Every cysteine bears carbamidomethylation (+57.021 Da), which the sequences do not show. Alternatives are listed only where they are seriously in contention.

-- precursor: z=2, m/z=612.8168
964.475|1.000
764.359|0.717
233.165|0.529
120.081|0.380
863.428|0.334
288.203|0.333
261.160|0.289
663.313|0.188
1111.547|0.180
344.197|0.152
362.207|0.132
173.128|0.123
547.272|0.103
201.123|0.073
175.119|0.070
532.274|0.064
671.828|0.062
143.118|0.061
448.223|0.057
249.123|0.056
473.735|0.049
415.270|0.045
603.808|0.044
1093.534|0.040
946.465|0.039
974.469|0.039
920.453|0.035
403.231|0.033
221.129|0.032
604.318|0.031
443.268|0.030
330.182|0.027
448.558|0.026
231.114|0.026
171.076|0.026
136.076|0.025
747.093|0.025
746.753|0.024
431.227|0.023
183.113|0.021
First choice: IFTVTMEDLR (99%)
Modified residues: none; Elemental formula: C54H89N13O17S; Precursor mass error: -2.4 ppm; Matched intensity: 91%; Backbone bonds with an ion: 9 of 9; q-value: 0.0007; Neutral mass: 1223.619 Da; Order not shown by the fragments: none
Fragment ions: 964.475 -> y8 | 764.359 -> y6 | 233.165 -> a2 | 120.081 -> F immonium | 863.428 -> y7 | 288.203 -> y2 | 261.160 -> b2 | 663.313 -> y5 | 1111.547 -> y9 | 344.197 -> b3-H2O | 362.207 -> b3 | 173.128 -> internal-TV-CO | 547.272 -> y9-H2O++ | 201.123 -> internal-TV | 175.119 -> y1 | 532.274 -> y4 | 249.123 -> internal-FT | 473.735 -> y8-H2O++ | 603.808 -> parent-H2O++ | 1093.534 -> y9-H2O | 946.465 -> y8-H2O | 403.231 -> y3 | 221.129 -> internal-FT-CO | 443.268 -> b4-H2O | 231.114 -> internal-FT-H2O | 183.113 -> internal-TV-H2O

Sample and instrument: The origin of the sample is Rattus norvegicus. Recorded for this sample: material: decellularized polycaprolactone fiber reinforced biotube. Protein cleavage by trypsin. The fragmentation method was HCD, and the measurements were made on Orbitrap Fusion.